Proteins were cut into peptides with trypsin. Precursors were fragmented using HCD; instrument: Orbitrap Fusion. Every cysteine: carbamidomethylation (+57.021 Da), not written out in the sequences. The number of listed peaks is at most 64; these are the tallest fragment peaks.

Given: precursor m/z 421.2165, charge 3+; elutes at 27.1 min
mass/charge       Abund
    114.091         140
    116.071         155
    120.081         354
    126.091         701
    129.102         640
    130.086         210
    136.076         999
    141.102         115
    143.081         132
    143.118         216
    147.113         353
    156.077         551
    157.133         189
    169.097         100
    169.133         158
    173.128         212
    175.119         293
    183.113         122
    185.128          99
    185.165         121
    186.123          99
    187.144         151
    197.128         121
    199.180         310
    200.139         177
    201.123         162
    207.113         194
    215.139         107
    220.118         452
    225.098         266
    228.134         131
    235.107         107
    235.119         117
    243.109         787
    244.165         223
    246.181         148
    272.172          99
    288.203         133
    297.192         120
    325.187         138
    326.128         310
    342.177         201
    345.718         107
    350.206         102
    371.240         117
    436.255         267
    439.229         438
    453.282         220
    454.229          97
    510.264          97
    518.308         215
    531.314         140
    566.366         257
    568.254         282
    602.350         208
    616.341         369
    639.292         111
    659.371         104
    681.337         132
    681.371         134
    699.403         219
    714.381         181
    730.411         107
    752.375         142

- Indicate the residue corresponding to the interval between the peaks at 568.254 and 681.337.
  Difference 113.083, in line with leucine or isoleucine (L/I) (residue mass 113.084).

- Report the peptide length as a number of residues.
  12 residues.

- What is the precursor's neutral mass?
  Computed: 1260.628 Da. Method: (m/z − 1.00728) × 3.

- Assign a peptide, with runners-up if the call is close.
  #1 MGHIELAAPVSH (prob. 0.99)

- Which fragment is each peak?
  [(156.08, "y1"), (220.12, "y4²⁺"), (225.10, "y2-H2O"), (243.11, "y2"), (326.13, "b3"), (342.18, "y3"), (439.23, "y4"), (510.26, "y5"), (568.25, "b5"), (681.34, "b6"), (752.38, "b7")]

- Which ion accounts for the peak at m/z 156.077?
  m/z 156.077 is assigned as y1, that is, the last residue (H), charge 1+.

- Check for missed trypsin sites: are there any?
  Count: 0.

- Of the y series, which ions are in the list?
  y1, y2, y3, y4 and y5.

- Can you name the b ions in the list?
  b3, b5, b6 and b7.